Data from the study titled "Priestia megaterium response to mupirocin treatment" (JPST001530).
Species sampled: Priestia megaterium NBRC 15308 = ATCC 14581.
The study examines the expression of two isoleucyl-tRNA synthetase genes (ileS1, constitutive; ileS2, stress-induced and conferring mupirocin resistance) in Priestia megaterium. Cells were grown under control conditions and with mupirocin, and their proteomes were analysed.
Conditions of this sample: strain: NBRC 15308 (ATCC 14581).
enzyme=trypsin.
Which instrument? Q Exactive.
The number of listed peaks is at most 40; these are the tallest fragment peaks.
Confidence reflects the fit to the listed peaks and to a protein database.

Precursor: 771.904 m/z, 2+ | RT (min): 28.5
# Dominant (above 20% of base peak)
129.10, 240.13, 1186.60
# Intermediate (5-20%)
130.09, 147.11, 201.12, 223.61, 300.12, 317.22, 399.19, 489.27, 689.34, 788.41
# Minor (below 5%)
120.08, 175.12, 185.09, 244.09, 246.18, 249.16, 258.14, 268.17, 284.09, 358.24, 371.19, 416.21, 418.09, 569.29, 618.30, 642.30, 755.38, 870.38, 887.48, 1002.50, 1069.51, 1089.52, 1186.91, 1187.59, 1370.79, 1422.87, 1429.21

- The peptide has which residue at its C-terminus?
  K (lysine).

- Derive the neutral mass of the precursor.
  (m/z − 1.00728) × 2 = 1541.793 Da.

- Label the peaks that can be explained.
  {"129.10": "y1-H2O", "130.09": "y1-NH3", "147.11": "y1", "201.12": "a2", "244.09": "internal-GDA", "246.18": "y2", "300.12": "internal-PSD", "317.22": "y3", "399.19": "internal-PSDV", "489.27": "y5", "569.29": "internal-PSDVVA", "618.30": "y6", "689.34": "y7", "755.38": "b7", "788.41": "y8", "887.48": "y9", "1002.50": "y10", "1186.60": "y12"}

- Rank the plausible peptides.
  VEKPSDVVAEGDAVK
Match probability: 99%